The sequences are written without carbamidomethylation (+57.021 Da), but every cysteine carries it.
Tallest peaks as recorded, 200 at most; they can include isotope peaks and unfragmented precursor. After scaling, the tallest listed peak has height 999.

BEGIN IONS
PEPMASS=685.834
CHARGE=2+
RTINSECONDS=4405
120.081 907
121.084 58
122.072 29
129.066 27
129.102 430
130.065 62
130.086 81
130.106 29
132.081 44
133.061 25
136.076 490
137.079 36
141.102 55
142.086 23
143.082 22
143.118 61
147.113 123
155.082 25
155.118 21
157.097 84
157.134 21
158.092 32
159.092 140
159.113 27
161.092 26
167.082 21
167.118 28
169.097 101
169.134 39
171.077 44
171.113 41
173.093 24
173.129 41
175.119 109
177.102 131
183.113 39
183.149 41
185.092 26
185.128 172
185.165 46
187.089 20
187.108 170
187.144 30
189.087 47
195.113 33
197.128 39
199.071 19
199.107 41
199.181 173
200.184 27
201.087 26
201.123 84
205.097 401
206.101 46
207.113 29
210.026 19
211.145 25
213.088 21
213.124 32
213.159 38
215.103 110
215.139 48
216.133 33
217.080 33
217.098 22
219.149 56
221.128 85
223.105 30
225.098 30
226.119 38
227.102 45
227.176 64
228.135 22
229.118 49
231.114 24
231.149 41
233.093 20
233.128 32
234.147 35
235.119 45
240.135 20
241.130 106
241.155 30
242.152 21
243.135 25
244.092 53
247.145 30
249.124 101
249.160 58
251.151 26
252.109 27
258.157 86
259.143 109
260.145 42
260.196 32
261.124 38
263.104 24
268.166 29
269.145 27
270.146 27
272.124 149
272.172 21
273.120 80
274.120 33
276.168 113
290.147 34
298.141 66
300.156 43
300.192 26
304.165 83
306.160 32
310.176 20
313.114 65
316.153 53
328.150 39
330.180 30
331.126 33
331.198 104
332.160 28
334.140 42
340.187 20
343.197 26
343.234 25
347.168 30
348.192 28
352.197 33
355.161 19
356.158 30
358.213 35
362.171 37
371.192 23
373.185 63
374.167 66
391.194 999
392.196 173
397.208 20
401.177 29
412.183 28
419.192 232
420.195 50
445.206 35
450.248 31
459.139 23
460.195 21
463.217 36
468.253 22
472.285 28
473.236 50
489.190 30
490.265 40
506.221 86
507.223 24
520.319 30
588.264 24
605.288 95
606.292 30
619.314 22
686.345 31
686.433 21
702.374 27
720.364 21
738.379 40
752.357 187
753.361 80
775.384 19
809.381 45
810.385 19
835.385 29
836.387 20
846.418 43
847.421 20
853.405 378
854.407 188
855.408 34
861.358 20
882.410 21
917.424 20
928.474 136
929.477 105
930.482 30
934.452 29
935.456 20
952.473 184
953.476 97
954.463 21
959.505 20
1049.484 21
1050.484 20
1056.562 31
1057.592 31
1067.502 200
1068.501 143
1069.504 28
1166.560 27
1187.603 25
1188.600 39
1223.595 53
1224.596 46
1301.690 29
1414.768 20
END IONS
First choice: FGVDVTFVDTRD (99%)
PTMs: none
Elemental formula: C61H91N15O21
Intensity explained: 56%
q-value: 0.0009
Organism: Treponema denticola
Cleavage: one end was not made by the enzyme
Fragment ions: 391.194: y3; 120.081: imm(F); 129.102: GV-CO internal; 205.097: b2; 853.405: y7; 419.192: b4; 1067.502: y9; 854.407: y7 isotope; 752.357: y6; 952.473: y8; 392.196: y3 isotope; 187.108: VD-CO internal; 272.124: GVD internal; 1068.501: y9 isotope; 177.102: a2; 276.168: a3; 215.103: VD internal; 249.124: TF internal; 953.476: y8 isotope; 605.288: y5; 506.221: y4; 258.157: TR internal; 221.128: TF-CO internal; 201.123: VT internal; 157.097: GV internal; 304.165: b3; 753.361: y6 isotope; 273.120: y2-NH3; 374.167: y3-NH3; 298.141: DVT-H2O internal; 373.185: y3-H2O; 121.084: imm(F) isotope; 219.149: FV-CO internal; 316.153: DVT internal; 1223.595: y11; 420.195: b4 isotope; 189.087: DT-CO internal; 206.101: b2 isotope; 1224.596: y11 isotope; 173.129: VT-CO internal; 183.113: VT-H2O internal; 362.171: FVD internal; 463.217: DVTF internal; 855.408: y7 2nd isotope; 290.147: y2; 217.080: DT internal; 274.120: y2-NH3 isotope; 247.145: FV internal; 606.292: y5 isotope; 489.190: y4-NH3; 330.180: VTF-H2O internal; 401.177: b4-H2O; 130.106: GV-CO internal isotope; 1069.504: y9 2nd isotope; 348.192: VTF internal; 1166.560: y10; 507.223: y4 isotope; 231.114: TF-H2O internal; 588.264: y5-NH3; 371.192: GVDV internal; 619.314: b6; 1049.484: y9-H2O; 187.089: b2-H2O; 1050.484: y9-H2O isotope; 199.071: DT-H2O internal

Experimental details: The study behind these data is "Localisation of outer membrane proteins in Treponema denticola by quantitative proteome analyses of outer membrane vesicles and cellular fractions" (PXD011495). The analysed material came from Treponema denticola ATCC 35405. Sample conditions: strain: ATCC 35405. The digesting enzyme was trypsin. The instrument used was Q Exactive.